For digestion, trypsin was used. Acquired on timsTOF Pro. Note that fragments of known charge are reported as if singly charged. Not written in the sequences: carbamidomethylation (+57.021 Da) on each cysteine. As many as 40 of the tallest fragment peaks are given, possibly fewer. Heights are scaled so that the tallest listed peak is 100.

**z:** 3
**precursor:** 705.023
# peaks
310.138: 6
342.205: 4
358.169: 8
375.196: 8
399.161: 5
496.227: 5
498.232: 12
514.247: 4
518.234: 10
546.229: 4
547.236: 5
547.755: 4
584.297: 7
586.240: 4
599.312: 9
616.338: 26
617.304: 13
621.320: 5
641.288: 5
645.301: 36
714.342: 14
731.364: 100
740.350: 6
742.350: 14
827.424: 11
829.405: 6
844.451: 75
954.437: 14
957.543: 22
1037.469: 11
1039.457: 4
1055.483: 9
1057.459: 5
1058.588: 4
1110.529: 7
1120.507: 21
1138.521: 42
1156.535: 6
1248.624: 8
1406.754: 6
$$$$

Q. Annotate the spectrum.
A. [(731.364, "y6"), (844.451, "y7"), (1138.521, "b10-H2O"), (645.301, "b5"), (616.338, "y5"), (957.543, "y8"), (742.350, "b6"), (714.342, "y6-NH3"), (954.437, "b8"), (617.304, "a5"), (498.232, "b4"), (1037.469, "b9-H2O"), (827.424, "y7-NH3"), (599.312, "y5-NH3"), (1055.483, "b9"), (375.196, "y3"), (358.169, "y3-NH3"), (1156.535, "b10"), (310.138, "int. PPD"), (1058.588, "y9")]

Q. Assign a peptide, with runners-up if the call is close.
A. VPWDFPPDTTLLDLQNNK, probability 98%

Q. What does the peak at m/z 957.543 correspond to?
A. m/z 957.543 is due to y8, that is, the last 8 residues (LLDLQNNK), charge 1+.

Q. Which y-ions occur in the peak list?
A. y3, y5, y6, y7, y8 and y9.

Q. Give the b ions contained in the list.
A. b4, b5, b6, b8, b9 and b10.

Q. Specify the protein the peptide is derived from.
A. Decorin (Dcn, P28654), residues 70 to 87.